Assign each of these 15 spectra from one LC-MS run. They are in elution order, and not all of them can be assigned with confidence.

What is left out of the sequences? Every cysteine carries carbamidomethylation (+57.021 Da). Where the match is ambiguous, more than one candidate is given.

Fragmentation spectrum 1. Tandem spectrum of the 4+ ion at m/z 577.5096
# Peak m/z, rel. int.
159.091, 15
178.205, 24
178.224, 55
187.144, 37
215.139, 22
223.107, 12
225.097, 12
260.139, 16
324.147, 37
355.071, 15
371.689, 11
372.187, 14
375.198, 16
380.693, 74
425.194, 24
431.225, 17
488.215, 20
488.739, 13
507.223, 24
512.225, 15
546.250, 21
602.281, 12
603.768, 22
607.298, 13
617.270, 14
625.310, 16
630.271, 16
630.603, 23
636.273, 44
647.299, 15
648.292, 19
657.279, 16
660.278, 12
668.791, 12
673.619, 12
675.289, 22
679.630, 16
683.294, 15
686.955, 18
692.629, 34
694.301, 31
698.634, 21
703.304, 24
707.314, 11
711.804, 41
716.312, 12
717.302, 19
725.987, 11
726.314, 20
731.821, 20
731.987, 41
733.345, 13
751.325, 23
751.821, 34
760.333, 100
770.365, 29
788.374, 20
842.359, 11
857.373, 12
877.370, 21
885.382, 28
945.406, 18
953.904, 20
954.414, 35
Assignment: LTWHSYPSEDDDKKDDK(gg)N, probability 0.85 or LTWHSYPSEDDDKK(gg)DDKN, probability 0.05
The peaks do not settle the modification site.
Precursor mass error: +0.2 ppm
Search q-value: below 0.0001
Observed mass: 2306.009 Da
Fragment ions (best match): y2 +K(gg)N 375.20, y5 +KDD 733.35, y6^2 +K 431.23, y7^2 +D 488.74, y8^2 +D 546.25, y9^2 +D 603.77, y11^2 +SE 711.80, y12^2 +P 760.33, y12^3 507.22, y14^2 +SY 885.38, y15^2 +H 953.90, y15^3 636.27, y17^3 +TW 731.99, b2 +LT 215.14, b5 +WHS 625.31, b6 +Y 788.37, y5-NH3 716.31, y12-H2O^2 751.33, y12-NH3^2 751.82, y15-NH3^2 945.41, b5-H2O 607.30, b6-H2O 770.37, b11-H2O^2 657.28, a2 187.14, internal HS 225.10, internal WH 324.15, internal TWH 425.19, internal TWHS 512.23, immonium W 159.09

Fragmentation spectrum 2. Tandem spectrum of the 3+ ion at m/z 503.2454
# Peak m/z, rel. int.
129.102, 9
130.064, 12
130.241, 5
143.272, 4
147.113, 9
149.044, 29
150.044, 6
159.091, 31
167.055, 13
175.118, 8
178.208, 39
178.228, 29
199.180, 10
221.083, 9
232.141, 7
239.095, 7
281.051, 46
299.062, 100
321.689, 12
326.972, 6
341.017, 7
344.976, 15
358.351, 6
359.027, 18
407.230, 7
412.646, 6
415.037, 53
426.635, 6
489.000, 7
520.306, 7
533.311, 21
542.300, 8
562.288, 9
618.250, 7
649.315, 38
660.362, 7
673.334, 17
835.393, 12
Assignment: K(gg)LGEMWSEQSAK, probability 0.90
Precursor mass error: +0.5 ppm
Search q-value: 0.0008
Observed mass: 1506.714 Da
Fragment ions: y1 +K 147.11, y5 562.29, y6 +S 649.32, y7 +W 835.39, b4 542.30, b5 +M 673.33, y1-H2O 129.10, immonium W 159.09

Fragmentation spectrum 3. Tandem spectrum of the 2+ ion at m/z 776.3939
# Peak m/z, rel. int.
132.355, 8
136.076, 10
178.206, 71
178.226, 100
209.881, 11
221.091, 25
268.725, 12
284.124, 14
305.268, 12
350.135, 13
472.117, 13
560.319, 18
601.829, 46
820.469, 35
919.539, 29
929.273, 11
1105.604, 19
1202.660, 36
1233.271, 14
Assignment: YGEPGEVFINK(gg)GK, probability 0.95
Precursor mass error: +0.2 ppm
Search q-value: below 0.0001
Observed mass: 1550.773 Da
Fragment ions: y4 560.32, y6 +FI 820.47, y7 +V 919.54, y9 +GE 1105.60, y10 +P 1202.66, y10^2 601.83, b2 +YG 221.09, b3 +E 350.14, internal GEP 284.12, immonium Y 136.08

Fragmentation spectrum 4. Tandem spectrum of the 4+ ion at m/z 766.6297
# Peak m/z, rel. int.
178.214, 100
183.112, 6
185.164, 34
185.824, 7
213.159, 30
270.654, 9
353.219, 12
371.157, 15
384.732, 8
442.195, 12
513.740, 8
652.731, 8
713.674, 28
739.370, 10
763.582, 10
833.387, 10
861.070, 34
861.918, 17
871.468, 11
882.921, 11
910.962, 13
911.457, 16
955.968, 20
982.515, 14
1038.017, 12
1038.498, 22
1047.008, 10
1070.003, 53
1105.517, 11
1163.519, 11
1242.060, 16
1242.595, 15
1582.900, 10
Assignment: VIISAPSADAPMFVM(ox)GVNHEK(gg)YDNSLK, probability 0.45 or VIISAPSADAPM(ox)FVMGVNHEK(gg)YDNSLK, probability 0.10
The peaks do not settle the modification site.
Observed mass: 3062.490 Da
Fragment ions (best match): y6 739.37, y15^2 955.97, y17^2 +PM 1070.00, y17^3 713.67, y18^2 +A 1105.52, y21^2 +SAD 1242.06, b2 +VI 213.16, a2 185.16, internal PSAD 371.16, internal PSADA 442.20

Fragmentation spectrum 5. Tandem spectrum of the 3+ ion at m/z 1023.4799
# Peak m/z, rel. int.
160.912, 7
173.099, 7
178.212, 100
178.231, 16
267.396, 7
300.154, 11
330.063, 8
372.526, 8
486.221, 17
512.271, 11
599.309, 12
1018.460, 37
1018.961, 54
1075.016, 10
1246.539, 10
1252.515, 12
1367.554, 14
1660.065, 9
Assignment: ALDADIYSAIPTEK(gg)VDGTCCYVTTYK, probability 0.90
Precursor mass error: +0.8 ppm
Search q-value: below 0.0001
Observed mass: 3067.418 Da
Fragment ions: y4 512.27, y10 1252.52, y11 +D 1367.55, y16^2 1018.46, y17^2 +I 1075.02, b3 +ALD 300.15, b5 +AD 486.22, b6 +I 599.31, y16^2 13C 1018.96

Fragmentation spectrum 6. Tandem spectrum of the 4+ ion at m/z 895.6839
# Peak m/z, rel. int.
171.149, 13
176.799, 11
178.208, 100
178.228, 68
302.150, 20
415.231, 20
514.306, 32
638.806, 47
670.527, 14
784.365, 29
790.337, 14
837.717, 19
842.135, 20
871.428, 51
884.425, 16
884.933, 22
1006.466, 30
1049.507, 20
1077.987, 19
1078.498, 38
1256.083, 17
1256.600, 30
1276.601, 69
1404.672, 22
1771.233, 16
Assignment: VVPGFIVQGGDPTGTGSGGESIYGAPFK(gg)DEFHSR, probability 0.60
Observed mass: 3578.706 Da
Fragment ions: y6 790.34, y9 +PFK(gg) 1276.60, y9^2 638.81, y11 +GA 1404.67, y12^2 +Y 784.37, y14^2 +SI 884.43, y19^2 1077.99, y23^2 1256.08, y23^3 837.72, a2 171.15, internal PGF 302.15, internal PGFI 415.23, y14^2 13C 884.93

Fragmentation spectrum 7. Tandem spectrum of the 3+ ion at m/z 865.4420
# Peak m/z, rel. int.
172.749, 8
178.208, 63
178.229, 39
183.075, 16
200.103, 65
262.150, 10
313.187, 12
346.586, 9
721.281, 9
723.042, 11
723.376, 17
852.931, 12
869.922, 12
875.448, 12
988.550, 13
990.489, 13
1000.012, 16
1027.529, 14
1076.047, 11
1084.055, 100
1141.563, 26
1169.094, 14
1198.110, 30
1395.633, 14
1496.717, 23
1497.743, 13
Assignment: AQLDPAFIK(gg)TYEDIKENLESR, probability 0.90
Precursor mass error: +0.7 ppm
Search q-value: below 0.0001
Observed mass: 2593.304 Da
Fragment ions: y2 +SR 262.15, y7 875.45, y8 +I 988.55, y12 1496.72, y13^2 +K(gg) 869.92, y15^2 +FI 1000.01, y17^2 +PA 1084.06, y18^2 +D 1141.56, y19^2 +L 1198.11, b2 +AQ 200.10, b3 +L 313.19, b2-NH3 183.08

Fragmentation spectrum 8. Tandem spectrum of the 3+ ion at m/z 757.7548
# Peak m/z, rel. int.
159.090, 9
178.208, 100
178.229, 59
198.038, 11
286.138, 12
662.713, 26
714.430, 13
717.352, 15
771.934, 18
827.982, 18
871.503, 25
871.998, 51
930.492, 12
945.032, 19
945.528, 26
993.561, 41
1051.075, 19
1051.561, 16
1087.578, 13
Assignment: GIDPFSLDALSK(gg)EGIVALRR, probability 0.90
Precursor mass error: +1.9 ppm
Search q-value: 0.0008
Observed mass: 2270.243 Da
Fragment ions: y14^2 827.98, y15^2 +S 871.50, y16^2 +F 945.03, y17^2 +P 993.56, y17^3 662.71, y18^2 +D 1051.08, b3 +GID 286.14, y15^2 13C 872.00, y16^2 13C 945.53

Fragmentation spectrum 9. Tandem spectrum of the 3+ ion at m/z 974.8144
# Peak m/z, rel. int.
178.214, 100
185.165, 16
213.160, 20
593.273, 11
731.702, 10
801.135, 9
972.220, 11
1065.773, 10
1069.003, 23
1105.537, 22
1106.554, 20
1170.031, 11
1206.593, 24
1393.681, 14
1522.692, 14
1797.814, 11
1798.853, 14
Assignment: IVASTLSNPELFEEWTGNVK(gg)TMADR, probability 0.90
Precursor mass error: -0.5 ppm
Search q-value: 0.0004
Observed mass: 2921.421 Da
Fragment ions: y5 593.27, y9 1105.54, y10 +T 1206.59, y14 1797.81, y17^2 +PEL 1069.00, b2 +IV 213.16, a2 185.17

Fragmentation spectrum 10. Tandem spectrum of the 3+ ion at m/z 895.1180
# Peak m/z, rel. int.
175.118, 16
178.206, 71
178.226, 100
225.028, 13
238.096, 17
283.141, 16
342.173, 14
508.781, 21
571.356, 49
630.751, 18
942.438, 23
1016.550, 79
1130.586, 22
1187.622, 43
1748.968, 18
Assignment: YTADGK(gg)EVLEYLGNPANYPVSIR, probability 0.60
Observed mass: 2682.332 Da
Fragment ions: y1 +R 175.12, y5 571.36, y9 1016.55, y9^2 508.78, y10 +N 1130.59, y11 +G 1187.62, internal NPA 283.14

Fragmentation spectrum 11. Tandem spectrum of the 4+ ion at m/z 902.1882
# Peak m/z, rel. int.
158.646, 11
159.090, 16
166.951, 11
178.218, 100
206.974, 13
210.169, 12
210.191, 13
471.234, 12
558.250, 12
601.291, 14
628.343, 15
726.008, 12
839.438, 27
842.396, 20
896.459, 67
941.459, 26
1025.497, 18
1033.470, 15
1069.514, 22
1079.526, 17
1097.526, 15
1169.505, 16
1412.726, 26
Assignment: ARGDLEEAVQMLVEGK(gg)EEGPAAWEGPNQDLPR, probability 0.90
Precursor mass error: +0.6 ppm
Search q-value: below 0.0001
Observed mass: 3604.724 Da
Fragment ions: y5 628.34, y7 +PN 839.44, y8 +G 896.46, y9 +E 1025.50, y19^2 1097.53, b8 842.40, b9 +V 941.46, b9^2 471.23, b10 +Q 1069.51, b13 +MLV 1412.73, internal EGK(gg)E 558.25, immonium W 159.09

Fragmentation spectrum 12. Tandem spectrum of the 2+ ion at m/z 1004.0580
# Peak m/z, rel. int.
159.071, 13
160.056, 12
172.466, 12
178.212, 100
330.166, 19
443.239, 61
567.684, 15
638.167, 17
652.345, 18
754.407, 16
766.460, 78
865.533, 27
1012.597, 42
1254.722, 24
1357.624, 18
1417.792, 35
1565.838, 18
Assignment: SIELFYK(gg)FVPLLPGNR, probability 0.90
Precursor mass error: +1.3 ppm
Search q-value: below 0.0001
Observed mass: 2006.101 Da
Fragment ions: y4 443.24, y7 +PLL 766.46, y8 +V 865.53, y9 +F 1012.60, y10 +K(gg) 1254.72, y11 +Y 1417.79, b3 +SIE 330.17, internal YK(gg)FV 652.35

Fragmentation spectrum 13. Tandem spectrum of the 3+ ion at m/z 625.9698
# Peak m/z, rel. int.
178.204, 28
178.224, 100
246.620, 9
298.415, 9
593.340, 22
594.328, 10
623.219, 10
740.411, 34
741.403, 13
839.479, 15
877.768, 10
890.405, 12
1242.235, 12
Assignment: FGVEQDVDM(ox)VFASFIR, probability 0.90
Precursor mass error: +0.2 ppm
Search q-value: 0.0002
Observed mass: 1874.888 Da
Fragment ions: y5 593.34, y6 +F 740.41, y7 +V 839.48, b8 890.41

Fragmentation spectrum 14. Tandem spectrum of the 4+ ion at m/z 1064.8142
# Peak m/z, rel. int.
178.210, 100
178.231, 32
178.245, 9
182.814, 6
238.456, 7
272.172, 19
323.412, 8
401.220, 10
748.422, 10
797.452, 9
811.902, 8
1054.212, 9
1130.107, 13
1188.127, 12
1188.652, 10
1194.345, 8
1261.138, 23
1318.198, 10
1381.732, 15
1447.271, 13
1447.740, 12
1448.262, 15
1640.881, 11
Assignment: TGK(gg)PLSVELGPGIMGAIFDGIQRPLSDISSQTQSIYIPR, probability 0.60
Observed mass: 4255.228 Da
Fragment ions: y2 +PR 272.17, y6 748.42, y20^2 1130.11, y22^2 +FD 1261.14, y25^2 +GAI 1381.73, y26^2 +M 1447.27, y29^3 +PGI 1054.21, b3 +TGK(gg) 401.22, b7 797.45

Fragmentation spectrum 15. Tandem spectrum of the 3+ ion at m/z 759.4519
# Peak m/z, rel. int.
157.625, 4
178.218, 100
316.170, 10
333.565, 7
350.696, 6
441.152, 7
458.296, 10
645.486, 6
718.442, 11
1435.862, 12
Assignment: MALVLEALPQIAAK(gg)IAAPLTK, probability 0.60
Observed mass: 2275.334 Da
Fragment ions: y4 458.30, y13 1435.86, y13^2 718.44, b3 +MAL 316.17

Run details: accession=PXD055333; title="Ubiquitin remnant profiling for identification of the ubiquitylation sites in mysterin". The biological material was derived from Homo sapiens. Conditions of this sample: strain: HEK293T; material: cells; genotype: mysterin RZ finger mutant (H4509A) overexpression; extract: K-ε-GG ubiquitin remnant peptide enrichment. The digest was prepared with trypsin. Which instrument and fragmentation? Orbitrap Fusion Lumos and HCD.